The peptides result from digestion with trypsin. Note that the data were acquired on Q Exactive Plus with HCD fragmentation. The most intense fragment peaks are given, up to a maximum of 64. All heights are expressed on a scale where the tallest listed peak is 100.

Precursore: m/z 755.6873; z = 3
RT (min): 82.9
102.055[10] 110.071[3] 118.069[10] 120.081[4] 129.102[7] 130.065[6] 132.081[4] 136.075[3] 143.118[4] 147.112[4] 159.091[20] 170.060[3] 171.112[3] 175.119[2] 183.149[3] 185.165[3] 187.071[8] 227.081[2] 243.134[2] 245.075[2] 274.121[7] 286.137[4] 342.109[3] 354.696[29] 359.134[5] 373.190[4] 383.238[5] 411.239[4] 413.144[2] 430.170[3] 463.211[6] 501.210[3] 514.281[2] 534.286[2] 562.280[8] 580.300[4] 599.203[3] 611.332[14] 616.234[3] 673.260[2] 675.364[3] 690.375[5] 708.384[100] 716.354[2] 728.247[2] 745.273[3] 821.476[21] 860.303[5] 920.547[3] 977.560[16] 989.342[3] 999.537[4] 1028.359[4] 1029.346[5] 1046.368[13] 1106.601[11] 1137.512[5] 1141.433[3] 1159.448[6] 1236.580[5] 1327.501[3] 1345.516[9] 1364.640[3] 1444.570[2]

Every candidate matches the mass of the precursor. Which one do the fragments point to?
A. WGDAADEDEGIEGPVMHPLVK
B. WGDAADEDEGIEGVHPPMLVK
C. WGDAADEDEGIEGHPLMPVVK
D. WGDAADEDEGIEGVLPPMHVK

D, that is, WGDAADEDEGIEGVLPPMHVK. The counts of b and y ions that match are 14 for A, 17 for B, 14 for C and 22 for D.

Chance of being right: 0.99
Peak annotations:
m/z 147.112: y(1)
m/z 383.238: y(3)
m/z 514.281: y(4)
m/z 611.332: y(5)
m/z 708.384: y(6)
m/z 354.696: y(6)²⁺
m/z 821.476: y(7)
m/z 411.239: y(7)²⁺
m/z 920.547: y(8)
m/z 977.560: y(9)
m/z 1106.601: y(10)
m/z 359.134: b(3)
m/z 430.170: b(4)
m/z 501.210: b(5)
m/z 616.234: b(6)
m/z 745.273: b(7)
m/z 860.303: b(8)
m/z 989.342: b(9)
m/z 1046.368: b(10)
m/z 1159.448: b(11)
m/z 1345.516: b(13)
m/z 1444.570: b(14)
m/z 129.102: y(1)-H2O
m/z 1028.359: b(10)-H2O
m/z 1141.433: b(11)-H2O
m/z 1327.501: b(13)-H2O
m/z 143.118: int GI-CO
m/z 171.112: int GI
m/z 187.071: int DA
m/z 243.134: int IE
m/z 245.075: int DE
m/z 286.137: int EGV
m/z 463.211: int PPMH
m/z 562.280: int PPMHV
m/z 102.055: Imm-E
m/z 110.071: Imm-H
m/z 159.091: Imm-W